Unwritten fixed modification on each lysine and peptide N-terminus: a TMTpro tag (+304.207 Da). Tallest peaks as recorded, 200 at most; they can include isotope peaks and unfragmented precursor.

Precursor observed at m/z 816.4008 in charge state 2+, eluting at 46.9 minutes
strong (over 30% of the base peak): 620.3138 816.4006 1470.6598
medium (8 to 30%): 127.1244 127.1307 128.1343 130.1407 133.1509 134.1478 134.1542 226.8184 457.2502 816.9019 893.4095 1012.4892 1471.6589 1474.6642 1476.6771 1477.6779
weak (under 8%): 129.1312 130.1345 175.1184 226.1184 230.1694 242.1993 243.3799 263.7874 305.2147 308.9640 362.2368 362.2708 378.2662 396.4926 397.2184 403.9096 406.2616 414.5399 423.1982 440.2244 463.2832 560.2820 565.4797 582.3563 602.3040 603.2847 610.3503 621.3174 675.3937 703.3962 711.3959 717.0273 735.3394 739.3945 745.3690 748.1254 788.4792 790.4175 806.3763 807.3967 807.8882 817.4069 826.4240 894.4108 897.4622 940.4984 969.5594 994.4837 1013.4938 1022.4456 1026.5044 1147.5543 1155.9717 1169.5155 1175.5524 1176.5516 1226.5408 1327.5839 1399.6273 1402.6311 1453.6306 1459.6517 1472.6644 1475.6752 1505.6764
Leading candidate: TGFESADYPQGR, 0.99
Modified residues: only the fixed ones; Molecular formula: C65[13C]7H107N17[15N]2O24; Precursor error: -2.5 ppm; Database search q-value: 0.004; Residues whose order the peaks leave open: P9-G11
Explained peaks:
y1 +R	175.1184
y4 +PQG	457.2502
y5 +Y	620.3138
y6 +D	735.3394
y7 +A	806.3763
y8 +S	893.4095
y9 +E	1022.4456
y10 +F	1169.5155
y11 +G	1226.5408
b1 +T	406.2616
b2 +G	463.2832
b3 +F	610.3503
b4 +E	739.3945
b5 +S	826.4240
b6 +A	897.4622
b7 +D	1012.4892
b8 +Y	1175.5524
y4-NH3	440.2244
y5-NH3	603.2847
b7-H2O	994.4837
a1	378.2662
a3	582.3563
a4	711.3959
a8	1147.5543
precursor-H2O^2	807.3967
precursor-NH3^2	807.8882
precursor^2	816.4006
internal-PQ	226.1184
intact tag	305.2147
reporter ion	127.1244
reporter ion	127.1307
reporter ion	128.1343
reporter ion	129.1312
reporter ion	130.1345
reporter ion	130.1407
reporter ion	133.1509
reporter ion	134.1478
reporter ion	134.1542
y5+i	621.3174
precursor^2+i	816.9019
precursor^2+2i	817.4069
y8+i	894.4108
b7+i	1013.4938
b8+i	1176.5516

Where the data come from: The peptides come from proteins digested with trypsin. Spectra were acquired on Orbitrap Fusion Lumos.